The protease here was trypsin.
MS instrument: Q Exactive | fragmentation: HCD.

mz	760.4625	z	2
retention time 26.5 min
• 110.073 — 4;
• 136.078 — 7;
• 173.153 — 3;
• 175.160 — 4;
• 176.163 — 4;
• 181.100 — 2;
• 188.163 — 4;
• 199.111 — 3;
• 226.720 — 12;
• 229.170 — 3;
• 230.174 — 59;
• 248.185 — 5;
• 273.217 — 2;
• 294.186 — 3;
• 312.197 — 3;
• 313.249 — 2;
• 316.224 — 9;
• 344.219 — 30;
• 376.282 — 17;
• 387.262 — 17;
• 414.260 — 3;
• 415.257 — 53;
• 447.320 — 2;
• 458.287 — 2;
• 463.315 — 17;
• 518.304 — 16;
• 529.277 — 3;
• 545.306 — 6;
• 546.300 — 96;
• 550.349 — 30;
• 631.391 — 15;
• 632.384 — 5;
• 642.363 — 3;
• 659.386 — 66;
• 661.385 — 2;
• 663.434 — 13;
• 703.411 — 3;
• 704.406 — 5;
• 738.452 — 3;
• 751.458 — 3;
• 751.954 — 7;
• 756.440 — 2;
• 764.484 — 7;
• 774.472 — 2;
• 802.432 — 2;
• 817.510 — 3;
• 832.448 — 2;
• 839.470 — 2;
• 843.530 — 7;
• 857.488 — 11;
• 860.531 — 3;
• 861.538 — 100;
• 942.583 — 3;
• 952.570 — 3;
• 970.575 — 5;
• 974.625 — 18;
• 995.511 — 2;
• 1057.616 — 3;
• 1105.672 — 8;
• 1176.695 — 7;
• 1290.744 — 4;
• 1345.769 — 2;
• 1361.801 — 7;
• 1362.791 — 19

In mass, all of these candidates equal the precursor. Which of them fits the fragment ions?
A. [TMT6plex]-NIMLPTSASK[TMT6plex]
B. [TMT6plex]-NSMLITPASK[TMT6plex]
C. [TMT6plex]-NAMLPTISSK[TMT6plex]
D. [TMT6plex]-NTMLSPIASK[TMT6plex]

[TMT6plex]-NAMLPTISSK[TMT6plex], candidate C. Matched b and y ions by option: 5 for A, 6 for B, 17 for C and 5 for D.

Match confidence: confident
Ions assigned: 181.100 int. PT-H2O, 199.111 int. PT, 230.174 whole tag, 294.186 int. LPT-H2O, 312.197 int. LPT, 316.224 a1, 344.219 b1, 376.282 y1, 387.262 a2, 415.257 b2, 463.315 y2, 518.304 a3, 529.277 b3-NH3, 546.300 b3, 550.349 y3, 631.391 a4, 632.384 a4 isotope, 642.363 b4-NH3, 659.386 b4, 663.434 y4, 751.458 precursor-H2O++, 751.954 precursor-NH3++, 756.440 b5, 764.484 y5, 839.470 b6-H2O, 843.530 y6-H2O, 857.488 b6, 861.538 y6, 942.583 a7, 952.570 b7-H2O, 970.575 b7, 974.625 y7, 1057.616 b8, 1105.672 y8, 1176.695 y9